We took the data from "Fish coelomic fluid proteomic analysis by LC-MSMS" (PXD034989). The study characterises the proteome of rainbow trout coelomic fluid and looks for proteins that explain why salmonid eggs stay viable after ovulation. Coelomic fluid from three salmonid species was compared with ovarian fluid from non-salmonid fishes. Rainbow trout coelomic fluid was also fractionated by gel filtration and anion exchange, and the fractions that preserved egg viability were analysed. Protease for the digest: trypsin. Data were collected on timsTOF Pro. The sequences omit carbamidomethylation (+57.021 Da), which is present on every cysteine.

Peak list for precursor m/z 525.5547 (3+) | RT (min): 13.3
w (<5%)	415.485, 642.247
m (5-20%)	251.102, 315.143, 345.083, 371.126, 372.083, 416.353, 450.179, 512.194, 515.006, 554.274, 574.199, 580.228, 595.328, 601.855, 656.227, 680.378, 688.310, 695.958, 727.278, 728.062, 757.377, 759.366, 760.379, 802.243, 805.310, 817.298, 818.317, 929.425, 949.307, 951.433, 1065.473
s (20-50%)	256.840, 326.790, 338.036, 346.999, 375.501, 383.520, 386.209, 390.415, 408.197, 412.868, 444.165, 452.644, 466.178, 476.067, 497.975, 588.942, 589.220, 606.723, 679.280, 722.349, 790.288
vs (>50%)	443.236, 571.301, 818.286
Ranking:
  YDHGQGCWQGPNR [probable, 90%]
Elemental formula: C66H91N23O21S
Calculated monoisotopic mass: 1573.6481 Da
Error: -3.7 ppm
Share of listed intensity explained: 27%
Bond coverage: 4 of 12
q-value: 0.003
Order taken from the database: Y1-C7, P11-R13
Peak assignments:
251.102  a2
386.209  y3
443.236  y4
554.274  y5-17
571.301  y5
757.377  y6
790.288  a7
818.286  b7